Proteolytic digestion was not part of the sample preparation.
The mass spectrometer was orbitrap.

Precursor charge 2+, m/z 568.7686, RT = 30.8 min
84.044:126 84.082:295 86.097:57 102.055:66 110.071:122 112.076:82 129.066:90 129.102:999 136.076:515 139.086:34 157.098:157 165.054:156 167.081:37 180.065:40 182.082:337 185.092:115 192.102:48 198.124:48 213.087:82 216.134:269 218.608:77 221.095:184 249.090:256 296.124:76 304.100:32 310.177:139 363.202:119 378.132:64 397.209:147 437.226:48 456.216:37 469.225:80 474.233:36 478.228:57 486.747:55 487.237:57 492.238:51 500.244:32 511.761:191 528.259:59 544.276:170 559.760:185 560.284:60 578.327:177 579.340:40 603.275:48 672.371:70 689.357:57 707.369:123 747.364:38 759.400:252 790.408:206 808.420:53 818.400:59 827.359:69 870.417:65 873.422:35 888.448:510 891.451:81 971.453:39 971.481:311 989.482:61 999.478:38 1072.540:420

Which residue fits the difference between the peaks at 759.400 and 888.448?
The separation is 129.048, consistent with glutamate (E) at residue mass 129.043.

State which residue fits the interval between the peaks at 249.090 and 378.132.
Delta = 129.042; match: glutamate (E) (residue mass 129.043).

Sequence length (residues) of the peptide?
9 residues in total.

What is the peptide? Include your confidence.
M[+15.9949]TESKFSKY
Posterior probability: 0.99

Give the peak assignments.
imm. E-H2O (84.044) | imm. K-NH3 (84.082) | imm. E (102.055) | imm. Y (136.076) | y1 (182.082) | b2-CH4SO (185.092) | a2 (221.095) | b2 (249.090) | y2 (310.177) | int. SKF (363.202) | b3 (378.132) | y3 (397.209) | b8-H2O++ (469.225) | b8++ (478.228) | y4 (544.276) | parent-H2O++ (559.760) | y5 (672.371) | y6 (759.400) | b7 (827.359) | y7 (888.448) | b8-CH4SO (891.451) | y8-H2O (971.481) | y8 (989.482)

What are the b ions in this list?
b2, b3, b7 and b8.

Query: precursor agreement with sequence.
Calculated m/z 568.7683 implies an error of +0.6 ppm.